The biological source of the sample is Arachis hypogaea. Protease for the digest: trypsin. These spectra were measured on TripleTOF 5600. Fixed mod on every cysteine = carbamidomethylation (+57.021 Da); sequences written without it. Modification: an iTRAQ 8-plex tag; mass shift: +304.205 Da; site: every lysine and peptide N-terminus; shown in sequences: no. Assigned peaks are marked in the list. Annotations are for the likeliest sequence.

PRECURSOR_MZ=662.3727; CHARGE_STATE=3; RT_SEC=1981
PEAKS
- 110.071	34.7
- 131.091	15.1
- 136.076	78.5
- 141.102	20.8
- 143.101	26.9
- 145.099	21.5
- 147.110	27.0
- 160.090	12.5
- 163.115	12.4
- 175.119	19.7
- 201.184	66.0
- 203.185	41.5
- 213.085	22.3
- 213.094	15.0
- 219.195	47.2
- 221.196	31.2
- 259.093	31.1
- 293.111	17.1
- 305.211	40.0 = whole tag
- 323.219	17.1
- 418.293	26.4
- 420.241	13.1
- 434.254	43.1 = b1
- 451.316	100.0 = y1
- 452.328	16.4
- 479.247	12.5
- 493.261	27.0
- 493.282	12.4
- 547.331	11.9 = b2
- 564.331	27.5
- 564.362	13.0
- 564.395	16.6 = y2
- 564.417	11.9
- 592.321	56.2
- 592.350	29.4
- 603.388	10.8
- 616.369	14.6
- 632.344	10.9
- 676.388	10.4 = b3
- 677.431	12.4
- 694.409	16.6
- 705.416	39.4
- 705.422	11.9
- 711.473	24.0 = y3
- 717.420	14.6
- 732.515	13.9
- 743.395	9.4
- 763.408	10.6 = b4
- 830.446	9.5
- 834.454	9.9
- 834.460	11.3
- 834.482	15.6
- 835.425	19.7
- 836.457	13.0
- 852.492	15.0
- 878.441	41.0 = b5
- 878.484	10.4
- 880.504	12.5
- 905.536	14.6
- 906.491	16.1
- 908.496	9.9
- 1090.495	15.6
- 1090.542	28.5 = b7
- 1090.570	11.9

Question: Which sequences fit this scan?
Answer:
#1 ELESDPDLAFLK - 99%

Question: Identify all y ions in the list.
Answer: y1, y2 and y3.

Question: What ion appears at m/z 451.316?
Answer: m/z 451.316 represents y1, namely the last residue (K), charge 1+.

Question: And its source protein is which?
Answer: Lipoxygenase (Ahy_A09g042344, A0A445BFL9), residues 753 to 764.